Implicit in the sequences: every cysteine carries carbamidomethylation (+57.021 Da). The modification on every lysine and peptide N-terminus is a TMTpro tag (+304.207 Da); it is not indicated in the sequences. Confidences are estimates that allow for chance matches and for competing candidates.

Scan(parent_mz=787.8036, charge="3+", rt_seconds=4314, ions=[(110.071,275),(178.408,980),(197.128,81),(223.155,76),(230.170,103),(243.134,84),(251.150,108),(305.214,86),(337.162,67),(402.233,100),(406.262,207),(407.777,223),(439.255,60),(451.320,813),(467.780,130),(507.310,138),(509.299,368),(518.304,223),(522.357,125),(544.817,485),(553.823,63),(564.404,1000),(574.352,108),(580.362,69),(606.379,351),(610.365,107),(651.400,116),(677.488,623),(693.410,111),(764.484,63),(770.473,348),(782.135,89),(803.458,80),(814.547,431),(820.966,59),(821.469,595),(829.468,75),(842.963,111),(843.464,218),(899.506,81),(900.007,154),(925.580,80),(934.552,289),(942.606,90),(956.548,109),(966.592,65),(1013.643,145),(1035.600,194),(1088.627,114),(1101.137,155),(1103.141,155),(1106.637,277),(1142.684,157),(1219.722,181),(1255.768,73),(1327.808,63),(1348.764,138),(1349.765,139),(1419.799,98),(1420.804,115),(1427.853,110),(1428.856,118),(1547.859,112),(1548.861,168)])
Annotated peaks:
* 564.404 = y2
* 451.320 = y1
* 677.488 = y3
* 821.469 = b5
* 814.547 = y4
* 606.379 = b3
* 934.552 = b6
* 1106.637 = b8
* 110.071 = imm(H)
* 407.777 = y4(2+)
* 843.464 = b13(2+)+i
* 406.262 = b1
* 1035.600 = b7
* 1219.722 = b9
* 1548.861 = b12+i
* 1142.684 = y7
* 900.007 = b14(2+)+i
* 1013.643 = y6
* 1349.765 = b10+i
* 1348.764 = b10
* 507.310 = b2
* 1428.856 = y10+i
* 1420.804 = b11+i
* 1088.627 = b8-H2O
* 1547.859 = b12
* 693.410 = b4
* 842.963 = b13(2+)
* 1427.853 = y10
* 251.150 = int. HL
* 1419.799 = b11
* 942.606 = y5
* 782.135 = p-NH3(3+)
* 305.214 = tag ion
* 243.134 = int. IE
* 899.506 = b14(2+)
* 925.580 = y5-NH3
* 803.458 = b5-H2O
* 223.155 = int. HL-CO
* 1255.768 = y8
* 337.162 = int. AQH
Suggested sequence: TTVSQITAIEAQHLLK, probability 0.99
Modifications: only the fixed ones; Monoisotopic mass: 2360.3924 Da; Mass error: -1.5 ppm; Matched intensity: 67%; Bonds covered: 15 of 15; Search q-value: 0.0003; Source protein: Glycogen [starch] synthase, muscle (GYS1, P13807); Precursor neutral mass: 2360.389 Da; Order not fixed by the main ion series: none

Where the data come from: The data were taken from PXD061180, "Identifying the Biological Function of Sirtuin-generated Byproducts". Organism(s): Homo sapiens. The sample: strain: HCT116; material: cell lysate; extract: soluble fraction after 48-58 °C heat gradient; multiplexed treatments: water control, O-acetyl-ADP-ribose, ADP-ribose, nicotinamide, NAD, AMP (1 mM each). Peptides were produced with trypsin as the protease. How were the spectra acquired? On Orbitrap Fusion Lumos, using HCD.